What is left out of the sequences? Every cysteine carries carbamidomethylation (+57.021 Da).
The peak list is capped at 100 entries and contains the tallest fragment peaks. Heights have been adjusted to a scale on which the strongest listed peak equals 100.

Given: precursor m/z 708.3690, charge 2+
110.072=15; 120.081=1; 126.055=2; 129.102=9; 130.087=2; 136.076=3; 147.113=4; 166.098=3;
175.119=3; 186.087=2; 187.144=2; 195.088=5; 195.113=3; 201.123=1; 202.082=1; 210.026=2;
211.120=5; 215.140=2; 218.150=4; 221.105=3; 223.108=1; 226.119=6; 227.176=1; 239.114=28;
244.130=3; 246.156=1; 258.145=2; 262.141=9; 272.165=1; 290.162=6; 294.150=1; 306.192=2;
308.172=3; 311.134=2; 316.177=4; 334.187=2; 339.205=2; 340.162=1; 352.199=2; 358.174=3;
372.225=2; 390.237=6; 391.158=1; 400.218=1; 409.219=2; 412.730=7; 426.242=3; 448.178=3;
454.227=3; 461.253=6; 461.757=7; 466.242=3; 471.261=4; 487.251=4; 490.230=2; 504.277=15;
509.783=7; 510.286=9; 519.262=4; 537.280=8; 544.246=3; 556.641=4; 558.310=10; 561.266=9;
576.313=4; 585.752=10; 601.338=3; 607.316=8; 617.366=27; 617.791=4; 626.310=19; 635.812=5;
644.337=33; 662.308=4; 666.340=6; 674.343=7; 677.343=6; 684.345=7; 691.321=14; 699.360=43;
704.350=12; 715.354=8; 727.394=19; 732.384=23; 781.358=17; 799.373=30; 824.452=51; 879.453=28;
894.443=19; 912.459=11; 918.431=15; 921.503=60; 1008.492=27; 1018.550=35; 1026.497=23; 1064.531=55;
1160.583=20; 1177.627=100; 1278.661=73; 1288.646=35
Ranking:
- HTLGQFDLNKDK [near certain]
Modified residues: none
Calculated mass: 1414.7205 Da
Error: +2.1 ppm
Intensity explained: 59%
Backbone bonds with an ion: 11 of 11
Stretches of unproven order: none
Ion assignments: imm. H 110.072 | imm. F 120.081 | y1-H2O 129.102 | y1-NH3 130.087 | y1 147.113 | internal GQ 186.087 | internal TL-CO 187.144 | a2 211.120 | internal TL 215.140 | b2-H2O 221.105 | b2 239.114 | y2-H2O 244.130 | y2 262.141 | b3-H2O 334.187 | b3 352.199 | internal NKD 358.174 | y3-H2O 372.225 | y3 390.237 | internal TLGQ 400.218 | b4 409.219 | y4-NH3 487.251 | internal FDLN 490.230 | y4 504.277 | b5-H2O 519.262 | b5 537.280 | y5 617.366 | b11-H2O^2+ 626.310 | b6-H2O 666.340 | b6 684.345 | parent-H2O^2+ 699.360 | y6-NH3 715.354 | y6 732.384 | b7-H2O 781.358 | b7 799.373 | y7 879.453 | b8-H2O 894.443 | b8 912.459 | b9-H2O 1008.492 | b9 1026.497 | y9 1064.531 | y10-NH3 1160.583 | y10 1177.627 | y11 1278.661

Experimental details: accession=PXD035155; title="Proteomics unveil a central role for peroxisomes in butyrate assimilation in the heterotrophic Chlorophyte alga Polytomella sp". In terms of species, the sample is from Polytomella sp. SAG 198.80. Experimental condition: strain: SAG 198.80; material: cells; medium: HAP medium with acetate (1 gC/L); time: exponential growth phase. Digest: trypsin. Acquisition instrument: Q Exactive HF.